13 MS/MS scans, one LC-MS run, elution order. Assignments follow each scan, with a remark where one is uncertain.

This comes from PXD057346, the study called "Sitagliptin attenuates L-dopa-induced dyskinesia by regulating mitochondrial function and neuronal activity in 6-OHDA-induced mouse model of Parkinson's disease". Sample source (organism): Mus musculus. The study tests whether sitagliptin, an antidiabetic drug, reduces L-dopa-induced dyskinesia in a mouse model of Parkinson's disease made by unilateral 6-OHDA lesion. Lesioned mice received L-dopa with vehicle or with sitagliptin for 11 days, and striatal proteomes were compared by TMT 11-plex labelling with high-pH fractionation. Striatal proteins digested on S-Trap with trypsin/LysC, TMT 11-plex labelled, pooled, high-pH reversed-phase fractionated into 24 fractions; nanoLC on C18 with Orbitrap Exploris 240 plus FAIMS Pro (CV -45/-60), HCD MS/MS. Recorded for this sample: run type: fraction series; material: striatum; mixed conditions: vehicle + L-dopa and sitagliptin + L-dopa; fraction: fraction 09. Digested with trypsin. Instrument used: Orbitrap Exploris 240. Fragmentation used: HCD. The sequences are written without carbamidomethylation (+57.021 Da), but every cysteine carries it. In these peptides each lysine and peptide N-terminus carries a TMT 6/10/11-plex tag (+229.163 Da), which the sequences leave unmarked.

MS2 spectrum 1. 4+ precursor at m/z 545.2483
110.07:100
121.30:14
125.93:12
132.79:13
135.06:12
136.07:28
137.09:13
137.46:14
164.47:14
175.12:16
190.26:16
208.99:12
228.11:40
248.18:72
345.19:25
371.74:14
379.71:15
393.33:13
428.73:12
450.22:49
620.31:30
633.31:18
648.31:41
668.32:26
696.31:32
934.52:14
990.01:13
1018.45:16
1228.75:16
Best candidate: no peptide assigned
Precursor neutral mass: 2176.964 Da

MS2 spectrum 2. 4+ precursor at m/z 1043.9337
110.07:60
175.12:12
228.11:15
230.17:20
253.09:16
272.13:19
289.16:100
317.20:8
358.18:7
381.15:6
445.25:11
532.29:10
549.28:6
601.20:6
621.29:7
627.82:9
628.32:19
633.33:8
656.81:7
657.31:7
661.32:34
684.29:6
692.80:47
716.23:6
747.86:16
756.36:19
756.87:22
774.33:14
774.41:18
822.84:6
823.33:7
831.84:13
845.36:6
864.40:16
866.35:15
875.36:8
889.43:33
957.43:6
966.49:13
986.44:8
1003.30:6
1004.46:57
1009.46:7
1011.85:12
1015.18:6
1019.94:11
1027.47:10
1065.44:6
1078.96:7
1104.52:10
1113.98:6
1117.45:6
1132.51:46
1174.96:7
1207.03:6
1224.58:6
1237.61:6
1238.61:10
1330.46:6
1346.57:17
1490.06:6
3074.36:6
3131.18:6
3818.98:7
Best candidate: no confident match
Precursor neutral mass: 4171.706 Da

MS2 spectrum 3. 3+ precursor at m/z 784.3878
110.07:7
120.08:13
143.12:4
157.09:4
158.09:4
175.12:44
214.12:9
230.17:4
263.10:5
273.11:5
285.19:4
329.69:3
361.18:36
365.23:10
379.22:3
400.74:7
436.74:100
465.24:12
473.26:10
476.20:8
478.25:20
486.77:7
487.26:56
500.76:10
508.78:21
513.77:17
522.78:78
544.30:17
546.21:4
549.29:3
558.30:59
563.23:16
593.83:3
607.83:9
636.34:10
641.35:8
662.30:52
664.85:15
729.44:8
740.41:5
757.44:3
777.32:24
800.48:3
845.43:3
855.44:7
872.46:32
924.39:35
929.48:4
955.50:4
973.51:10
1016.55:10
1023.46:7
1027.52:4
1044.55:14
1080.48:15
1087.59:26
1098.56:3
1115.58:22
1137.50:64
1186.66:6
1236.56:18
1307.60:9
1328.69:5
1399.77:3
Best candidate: no confident match
Precursor neutral mass: 2350.142 Da

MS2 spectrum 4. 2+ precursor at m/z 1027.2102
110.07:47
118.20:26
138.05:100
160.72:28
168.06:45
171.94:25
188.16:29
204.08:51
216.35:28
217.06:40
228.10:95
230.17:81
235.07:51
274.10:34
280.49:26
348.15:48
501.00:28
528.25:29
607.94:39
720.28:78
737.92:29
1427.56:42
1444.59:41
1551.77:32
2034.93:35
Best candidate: unknown
Precursor neutral mass: 2052.406 Da

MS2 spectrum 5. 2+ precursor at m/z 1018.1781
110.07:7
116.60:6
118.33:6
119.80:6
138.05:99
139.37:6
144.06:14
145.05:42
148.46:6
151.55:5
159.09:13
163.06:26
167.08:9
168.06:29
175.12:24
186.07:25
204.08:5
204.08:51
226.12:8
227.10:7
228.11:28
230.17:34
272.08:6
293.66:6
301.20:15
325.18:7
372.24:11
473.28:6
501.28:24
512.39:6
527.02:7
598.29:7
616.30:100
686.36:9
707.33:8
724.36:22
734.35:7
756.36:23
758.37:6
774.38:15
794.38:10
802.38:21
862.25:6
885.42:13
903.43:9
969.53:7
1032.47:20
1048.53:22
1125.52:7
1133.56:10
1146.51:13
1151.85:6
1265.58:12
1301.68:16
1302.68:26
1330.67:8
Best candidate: no peptide assigned
Precursor neutral mass: 2034.342 Da

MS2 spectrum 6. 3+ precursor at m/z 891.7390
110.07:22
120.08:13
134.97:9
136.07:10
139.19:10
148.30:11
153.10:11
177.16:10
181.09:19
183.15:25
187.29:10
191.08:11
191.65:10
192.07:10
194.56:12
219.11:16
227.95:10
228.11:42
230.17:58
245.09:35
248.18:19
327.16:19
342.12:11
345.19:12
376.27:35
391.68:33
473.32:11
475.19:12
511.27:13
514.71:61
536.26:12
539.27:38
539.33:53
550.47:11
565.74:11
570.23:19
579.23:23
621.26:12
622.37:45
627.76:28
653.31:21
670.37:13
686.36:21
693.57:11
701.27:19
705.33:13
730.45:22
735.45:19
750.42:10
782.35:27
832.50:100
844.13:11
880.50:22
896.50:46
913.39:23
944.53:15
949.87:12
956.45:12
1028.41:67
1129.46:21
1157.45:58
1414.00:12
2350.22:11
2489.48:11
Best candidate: none found
Precursor neutral mass: 2672.195 Da

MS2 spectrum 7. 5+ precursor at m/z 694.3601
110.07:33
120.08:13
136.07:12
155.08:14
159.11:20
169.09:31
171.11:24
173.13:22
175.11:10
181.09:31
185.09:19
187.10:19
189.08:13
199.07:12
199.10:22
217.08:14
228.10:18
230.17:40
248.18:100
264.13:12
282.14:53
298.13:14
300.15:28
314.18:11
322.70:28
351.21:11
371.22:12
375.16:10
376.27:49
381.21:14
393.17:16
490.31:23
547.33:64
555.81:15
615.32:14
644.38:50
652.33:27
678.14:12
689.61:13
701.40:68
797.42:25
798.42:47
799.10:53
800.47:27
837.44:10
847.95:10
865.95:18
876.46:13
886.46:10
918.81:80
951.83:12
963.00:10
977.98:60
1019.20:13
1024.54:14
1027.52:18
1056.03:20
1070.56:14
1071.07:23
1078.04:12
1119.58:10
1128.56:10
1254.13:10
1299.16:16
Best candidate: unidentified
Precursor neutral mass: 3466.764 Da

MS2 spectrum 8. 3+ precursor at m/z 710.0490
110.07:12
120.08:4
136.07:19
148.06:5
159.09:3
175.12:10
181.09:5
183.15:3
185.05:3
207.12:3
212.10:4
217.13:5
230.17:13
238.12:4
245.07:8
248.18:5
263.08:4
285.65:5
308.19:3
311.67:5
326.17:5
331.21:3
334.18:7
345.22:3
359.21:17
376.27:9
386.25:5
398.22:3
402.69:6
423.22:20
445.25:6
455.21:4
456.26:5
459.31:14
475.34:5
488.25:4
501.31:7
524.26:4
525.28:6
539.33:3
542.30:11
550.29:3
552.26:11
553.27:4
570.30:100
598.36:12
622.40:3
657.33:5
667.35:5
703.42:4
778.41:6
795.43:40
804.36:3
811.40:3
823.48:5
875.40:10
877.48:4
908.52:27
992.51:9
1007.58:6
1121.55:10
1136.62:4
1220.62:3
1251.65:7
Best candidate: no reliable match
Precursor neutral mass: 2127.125 Da

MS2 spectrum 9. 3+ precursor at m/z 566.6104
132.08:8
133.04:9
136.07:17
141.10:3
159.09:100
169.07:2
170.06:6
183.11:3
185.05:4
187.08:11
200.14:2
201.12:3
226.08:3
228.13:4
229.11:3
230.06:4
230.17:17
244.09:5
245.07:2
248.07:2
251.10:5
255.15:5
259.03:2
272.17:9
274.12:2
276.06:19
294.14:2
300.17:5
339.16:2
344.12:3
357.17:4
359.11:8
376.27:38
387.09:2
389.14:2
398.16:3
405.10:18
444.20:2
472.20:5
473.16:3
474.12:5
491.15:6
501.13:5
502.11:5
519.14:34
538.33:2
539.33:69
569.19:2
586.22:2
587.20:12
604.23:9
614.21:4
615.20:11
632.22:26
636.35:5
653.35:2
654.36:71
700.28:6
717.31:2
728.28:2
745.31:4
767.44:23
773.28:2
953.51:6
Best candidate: no reliable match
Precursor neutral mass: 1696.809 Da

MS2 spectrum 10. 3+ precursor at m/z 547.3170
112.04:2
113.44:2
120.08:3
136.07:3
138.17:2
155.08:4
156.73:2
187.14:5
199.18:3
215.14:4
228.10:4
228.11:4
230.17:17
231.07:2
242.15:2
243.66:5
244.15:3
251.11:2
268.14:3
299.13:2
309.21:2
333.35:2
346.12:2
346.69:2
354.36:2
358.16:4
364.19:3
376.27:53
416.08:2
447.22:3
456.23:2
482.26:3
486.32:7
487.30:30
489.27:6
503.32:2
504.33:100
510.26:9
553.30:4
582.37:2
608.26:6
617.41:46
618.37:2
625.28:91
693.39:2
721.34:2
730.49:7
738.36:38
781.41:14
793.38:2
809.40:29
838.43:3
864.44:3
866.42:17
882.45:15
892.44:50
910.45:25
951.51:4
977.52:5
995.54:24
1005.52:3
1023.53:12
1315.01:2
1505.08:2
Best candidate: unassigned
Precursor neutral mass: 1638.929 Da

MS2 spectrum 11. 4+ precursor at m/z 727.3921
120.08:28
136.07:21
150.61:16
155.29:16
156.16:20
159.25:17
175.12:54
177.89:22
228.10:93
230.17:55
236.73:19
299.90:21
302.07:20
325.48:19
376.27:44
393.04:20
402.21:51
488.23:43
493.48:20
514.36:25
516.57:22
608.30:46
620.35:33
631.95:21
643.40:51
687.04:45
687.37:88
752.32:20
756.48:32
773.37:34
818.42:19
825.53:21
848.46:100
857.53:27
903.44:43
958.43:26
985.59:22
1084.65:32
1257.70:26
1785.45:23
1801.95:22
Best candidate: VQYIDLRDRFDGDVQTLELLLR
Confidence: 90%
Other candidates: none
Bond coverage: 9 of 21
Protein's organism: Mus musculus
Precursor neutral mass: 2905.539 Da
Stretches of unproven order: V1-Y3, I4-D5, L6-D13
Ion assignments:
175.12	y1
514.36	y4
643.40	y5
756.48	y6
857.53	y7
985.59	y8
1084.65	y9
687.04	y17(3+)
620.35	b3
848.46	b5
608.30	b13(3+)
903.44	b13-17(2+)
120.08	imm(F)
136.07	imm(Y)
230.17	tag ion
687.37	y17(3+) 13C

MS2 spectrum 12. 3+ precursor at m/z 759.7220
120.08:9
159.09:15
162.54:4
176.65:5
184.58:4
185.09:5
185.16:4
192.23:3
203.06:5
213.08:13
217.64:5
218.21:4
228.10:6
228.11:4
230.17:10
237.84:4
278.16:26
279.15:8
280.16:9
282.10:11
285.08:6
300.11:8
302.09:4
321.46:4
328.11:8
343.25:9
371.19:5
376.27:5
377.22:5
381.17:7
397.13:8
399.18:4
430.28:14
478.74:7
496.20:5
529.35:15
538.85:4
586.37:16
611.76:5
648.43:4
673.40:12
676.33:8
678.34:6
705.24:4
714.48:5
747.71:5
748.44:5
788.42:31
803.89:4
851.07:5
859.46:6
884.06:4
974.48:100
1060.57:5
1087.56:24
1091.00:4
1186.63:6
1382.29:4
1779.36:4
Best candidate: unassigned
Precursor neutral mass: 2276.144 Da

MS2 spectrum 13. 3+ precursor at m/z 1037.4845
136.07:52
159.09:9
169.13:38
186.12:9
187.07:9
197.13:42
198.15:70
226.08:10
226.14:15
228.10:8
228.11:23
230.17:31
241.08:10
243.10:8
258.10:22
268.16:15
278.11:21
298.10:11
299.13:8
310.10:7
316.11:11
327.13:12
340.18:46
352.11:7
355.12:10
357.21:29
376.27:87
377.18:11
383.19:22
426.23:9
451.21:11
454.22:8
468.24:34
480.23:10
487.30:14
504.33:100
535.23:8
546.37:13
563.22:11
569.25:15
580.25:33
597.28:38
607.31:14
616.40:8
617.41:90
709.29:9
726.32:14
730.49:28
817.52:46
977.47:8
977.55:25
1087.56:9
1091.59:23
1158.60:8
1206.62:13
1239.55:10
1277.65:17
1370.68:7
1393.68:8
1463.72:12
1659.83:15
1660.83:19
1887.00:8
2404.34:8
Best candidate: no reliable match
Precursor neutral mass: 3109.432 Da